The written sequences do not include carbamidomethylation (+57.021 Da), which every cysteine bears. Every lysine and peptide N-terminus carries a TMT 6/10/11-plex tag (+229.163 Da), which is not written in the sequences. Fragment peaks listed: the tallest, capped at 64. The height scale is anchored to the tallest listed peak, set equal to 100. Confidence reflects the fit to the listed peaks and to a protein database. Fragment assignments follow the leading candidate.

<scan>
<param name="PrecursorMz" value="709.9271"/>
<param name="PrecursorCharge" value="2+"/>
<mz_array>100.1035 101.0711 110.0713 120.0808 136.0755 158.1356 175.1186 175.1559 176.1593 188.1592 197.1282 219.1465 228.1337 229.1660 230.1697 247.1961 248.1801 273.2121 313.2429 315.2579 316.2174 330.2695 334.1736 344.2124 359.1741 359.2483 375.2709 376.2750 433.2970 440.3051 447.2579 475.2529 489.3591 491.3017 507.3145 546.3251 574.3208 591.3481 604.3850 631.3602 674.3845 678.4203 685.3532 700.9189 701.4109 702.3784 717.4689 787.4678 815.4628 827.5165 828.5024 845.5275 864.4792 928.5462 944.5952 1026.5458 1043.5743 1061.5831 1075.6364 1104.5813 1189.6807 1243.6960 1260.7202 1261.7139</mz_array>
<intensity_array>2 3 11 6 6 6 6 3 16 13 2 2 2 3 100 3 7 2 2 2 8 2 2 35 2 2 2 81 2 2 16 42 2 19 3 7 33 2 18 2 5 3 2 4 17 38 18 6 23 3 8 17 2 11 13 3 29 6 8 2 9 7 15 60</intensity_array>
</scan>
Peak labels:
376.2750 y1 +K
491.3017 y2 +D
604.3850 y3 +L
717.4689 y4 +L
845.5275 y5 +Q
944.5952 y6 +V
1075.6364 y7 +M
344.2124 b1 +N
475.2529 b2 +M
574.3208 b3 +V
702.3784 b4 +Q
815.4628 b5 +L
928.5462 b6 +L
1043.5743 b7 +D
359.2483 y1-17
827.5165 y5-18
828.5024 y5-17
685.3532 b4-17
1026.5458 b7-17
316.2174 a1
447.2579 a2
546.3251 a3
674.3845 a4
787.4678 a5
700.9189 p-18^2
701.4109 p-17^2
228.1337 int. VQ
359.1741 int. MVQ
101.0711 imm. Q
230.1697 tag ion
What it could be:
1. NMVQLLDK, probability 99%
Elemental formula: C57[13C]8H113N13[15N]2O17S
Monoisotopic mass: 1417.8369 Da
Precursor error: +2.0 ppm
Explained intensity: 73%
Protein match: Aldehyde dehydrogenase domain-containing protein (NEMVEDRAFT_v1g170078, A7SFM8)
Location: 36-43
Species: Nematostella vectensis
Neutral mass: 1417.840 Da

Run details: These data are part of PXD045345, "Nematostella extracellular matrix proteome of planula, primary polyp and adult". Sample origin: Nematostella vectensis. The sample: material: decellularized mesoglea (extracellular matrix). Proteins were proteolysed with trypsin. Source instrument: Q Exactive.